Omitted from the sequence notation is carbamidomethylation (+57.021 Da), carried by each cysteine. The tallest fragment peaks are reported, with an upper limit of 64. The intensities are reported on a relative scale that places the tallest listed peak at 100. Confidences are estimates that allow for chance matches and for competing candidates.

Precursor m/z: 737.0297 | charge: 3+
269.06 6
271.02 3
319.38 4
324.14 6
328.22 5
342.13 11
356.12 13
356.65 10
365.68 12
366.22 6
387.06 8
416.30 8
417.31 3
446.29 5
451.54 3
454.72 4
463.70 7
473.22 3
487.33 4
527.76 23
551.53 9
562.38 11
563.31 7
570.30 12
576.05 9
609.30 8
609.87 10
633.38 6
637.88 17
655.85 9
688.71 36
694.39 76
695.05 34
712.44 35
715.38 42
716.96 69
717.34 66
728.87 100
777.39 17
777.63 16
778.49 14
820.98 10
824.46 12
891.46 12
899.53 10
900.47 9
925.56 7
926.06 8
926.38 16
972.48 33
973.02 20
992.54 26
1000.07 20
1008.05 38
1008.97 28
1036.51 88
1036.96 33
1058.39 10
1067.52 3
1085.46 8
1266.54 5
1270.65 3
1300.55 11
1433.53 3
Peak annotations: b3-H2O = 324.14; b3 = 342.13; y8^2 = 446.29; b8^2 = 463.70; y4-H2O = 487.33; b9^2 = 527.76; y5 = 562.38; b5 = 570.30; b10^2 = 609.30; y11-H2O^2 = 633.38; b18^3 = 688.71; b12^2 = 716.96; y7 = 777.39; b14^2 = 824.46; y8 = 891.46; y16-H2O^2 = 925.56; b8 = 926.38; y9 = 992.54; y17^2 = 1008.05; y18^2 = 1036.51; y11-NH3 = 1266.54; b11-H2O = 1300.55
Best candidate: HGFIDRAEQYTNSQGTTRK
Assignment confidence: 0.99
Formula: C93H145N31O32
Monoisotopic mass: 2208.0672 Da
Precursor mass error: +0.0 ppm
Intensity explained: 37%
Cleavages seen: 11 of 18
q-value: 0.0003

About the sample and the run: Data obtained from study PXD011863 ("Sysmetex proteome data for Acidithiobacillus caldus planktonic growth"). The sample was sourced from Acidithiobacillus caldus. Conditions of this sample: material: planktonic cells. The digesting enzyme was trypsin. Acquisition was done on LTQ Orbitrap Elite. The fragment scans are low resolution (about ±0.5 m/z).